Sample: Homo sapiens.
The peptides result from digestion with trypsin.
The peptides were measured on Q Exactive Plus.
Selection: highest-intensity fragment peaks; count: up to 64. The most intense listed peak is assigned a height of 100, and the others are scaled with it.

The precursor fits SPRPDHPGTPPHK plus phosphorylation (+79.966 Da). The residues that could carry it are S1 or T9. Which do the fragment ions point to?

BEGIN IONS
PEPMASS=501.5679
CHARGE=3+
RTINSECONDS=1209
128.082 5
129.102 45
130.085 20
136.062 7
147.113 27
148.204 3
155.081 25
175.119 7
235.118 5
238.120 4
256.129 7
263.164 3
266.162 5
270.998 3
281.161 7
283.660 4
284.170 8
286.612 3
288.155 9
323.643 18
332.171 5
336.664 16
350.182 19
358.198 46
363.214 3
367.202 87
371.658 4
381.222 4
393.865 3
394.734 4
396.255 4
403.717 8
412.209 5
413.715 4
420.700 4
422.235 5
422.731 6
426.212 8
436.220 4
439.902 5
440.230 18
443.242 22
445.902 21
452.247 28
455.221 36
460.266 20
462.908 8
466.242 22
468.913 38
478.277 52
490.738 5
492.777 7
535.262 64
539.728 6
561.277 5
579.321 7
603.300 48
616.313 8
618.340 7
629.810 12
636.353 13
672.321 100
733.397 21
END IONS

S1, not T9, is consistent with y7++ at 367.202, y6+ at 636.353 and y7+ at 733.397. Position of the modification: S1. Written out: S[Phospho]PRPDHPGTPPHK.

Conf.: 0.99
Peak annotations: y1-H2O+ (129.102); y1-NH3+ (130.085); y1+ (147.113); int(PG) (155.081); int(HP) (235.118); int(PGT-H2O) (238.120); int(PGT) (256.129); y2-H2O+ (266.162); y5-H2O++ (281.161); y2+ (284.170); int(PPH) (332.171); b6-H3PO4++ (336.664); y7-H2O++ (358.198); y3-H2O+ (363.214); y7++ (367.202); y3+ (381.222); y12+++ (445.902); y4-H2O+ (460.266); int(PRPD) (466.242); precursor-H3PO4+++ (468.913); y4+ (478.277); b5-H3PO4+ (535.262); b11-H3PO4++ (561.277); y5+ (579.321); int(PRPDH) (603.300); y6-H2O+ (618.340); b12-H3PO4++ (629.810); y6+ (636.353); b6-H3PO4+ (672.321); y7+ (733.397)